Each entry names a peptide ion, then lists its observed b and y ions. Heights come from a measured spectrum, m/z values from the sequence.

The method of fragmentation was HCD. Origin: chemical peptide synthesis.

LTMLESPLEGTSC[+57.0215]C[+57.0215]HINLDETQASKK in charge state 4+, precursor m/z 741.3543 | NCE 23
147.113 3 y1+
215.139 41 b2+
346.180 16 b3+
433.277 3 y4+
459.264 11 b4+
588.306 11 b5+
597.610 5 y15+++
631.293 5 y16+++
650.300 8 y17+++
662.383 3 y6+
675.338 11 b6+
693.314 8 y18+++
763.360 100 y20+++
772.391 5 b7+
791.426 5 y7+
792.370 73 y21+++
835.385 27 y22+++
852.396 8 y14++
873.079 22 y23+++
885.475 5 b8+
895.912 19 y15++
906.453 5 y8+
916.759 27 y24+++
946.435 14 y16++
950.442 8 y25+++
974.946 54 y17++
1019.537 3 y9+
1039.468 30 y18++
1096.010 8 y19++
1133.580 5 y10+
1144.536 24 y20++
1188.052 14 y21++
1252.573 8 y22++

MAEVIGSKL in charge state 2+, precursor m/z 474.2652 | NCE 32
132.102 12 y1+
203.085 94 b2+
259.171 5 y5++
260.197 43 y2+
308.705 1 y6++
332.127 93 b3+
347.229 25 y3+
404.250 100 y4+
431.196 16 b4+
517.334 94 y5+
616.403 44 y6+
745.445 62 y7+
816.483 65 y8+

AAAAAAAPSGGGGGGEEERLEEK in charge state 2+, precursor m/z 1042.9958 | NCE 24
356.193 40 b5+
427.230 80 b6+
498.267 60 b7+
794.366 40 y16++
829.884 40 y17++
1587.724 100 y16+

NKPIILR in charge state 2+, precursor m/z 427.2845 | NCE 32
175.119 13 y1+
243.145 3 b2+
288.203 2 y2+
306.216 5 y5++
370.263 1 y6++
401.287 5 y3+
514.371 7 y4+
611.424 100 y5+

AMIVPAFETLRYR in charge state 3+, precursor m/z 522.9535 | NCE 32
175.119 3 y1+
203.085 20 b2+
316.169 11 b3+
354.711 1 y5++
492.767 3 y7++
528.285 4 y8++
576.812 100 y9++
626.346 31 y10++
682.888 38 y11++
748.408 2 y12++
984.526 1 y7+
1152.616 3 y9+

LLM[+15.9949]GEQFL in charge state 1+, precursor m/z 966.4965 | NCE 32
132.102 23 y1+
227.175 68 b2+
279.170 18 y2+
374.211 100 b3+
407.229 24 y3+
431.232 29 b4+
560.275 72 b5+
688.333 54 b6+
740.328 22 y6+
835.402 22 b7+
853.412 10 y7+

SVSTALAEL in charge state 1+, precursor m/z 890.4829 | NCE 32
187.108 66 b2+
261.145 28 y2+
274.140 31 b3+
332.182 22 y3+
375.187 16 b4+
445.266 12 y4+
446.225 100 b5+
559.309 47 b6+
630.346 22 b7+
759.388 12 b8+

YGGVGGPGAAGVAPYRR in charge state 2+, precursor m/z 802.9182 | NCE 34
175.119 100 y1+
221.092 21 b2+
278.114 79 b3+
491.225 5 b6+
557.809 43 y11++
586.320 35 y12++
591.336 16 y4+
614.831 47 y13++
662.373 18 y5+
664.365 10 y14++
692.876 27 y15++
716.336 6 b9+
721.387 23 y16++
787.373 6 b10+
818.463 14 y7+
889.500 13 y8+
1014.500 8 b13+
1114.612 10 y11+
1171.633 10 y12+
1228.655 18 y13+
1430.718 16 b16+

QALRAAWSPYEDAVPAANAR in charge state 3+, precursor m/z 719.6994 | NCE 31
175.119 7 y1+
300.167 17 y6++
431.236 5 y4+
491.267 1 b9++
502.273 8 y5+
572.799 1 b10++
599.326 100 y6+
611.362 1 b6+
637.312 5 y12++
694.833 5 b12++
698.394 9 y7+
730.352 4 b13++
769.432 8 y8+
797.442 11 b7+
884.458 29 y9+
1013.501 6 y10+
1144.590 4 b10+
1388.659 2 b12+
1558.765 2 b14+

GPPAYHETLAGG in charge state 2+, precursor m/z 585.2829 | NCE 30
133.061 73 y2+
155.081 92 b2+
204.098 45 y3+
252.134 13 b3+
317.182 5 y4+
323.171 10 b4+
427.196 5 b8++
483.738 18 b9++
486.235 8 b5+
508.246 6 y10++
519.256 24 b10++
547.272 5 y6+
547.767 7 b11++
556.772 6 y11++
623.294 9 b6+
684.331 16 y7+
752.336 10 b7+
847.394 12 y8+
853.384 21 b8+
918.432 9 y9+
966.468 47 b9+
1015.484 100 y10+
1037.505 29 b10+

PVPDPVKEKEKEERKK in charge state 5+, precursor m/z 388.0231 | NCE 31
147.113 42 y1+
197.128 87 b2+
216.158 4 y3++
275.208 10 y2+
280.679 17 y4++
294.181 9 b3+
345.201 9 y5++
409.248 12 y6++
431.309 7 y3+
444.593 37 y10+++
473.769 13 y7++
477.616 39 y11+++
506.261 12 b5+
509.967 100 y12+++
537.817 25 y8++
548.309 25 y13+++
560.352 12 y4+
580.660 14 y14+++
602.338 61 y9++
666.386 60 y10++
689.394 20 y5+
715.920 26 y11++
764.446 16 y12++
817.489 10 y6+
946.532 7 y7+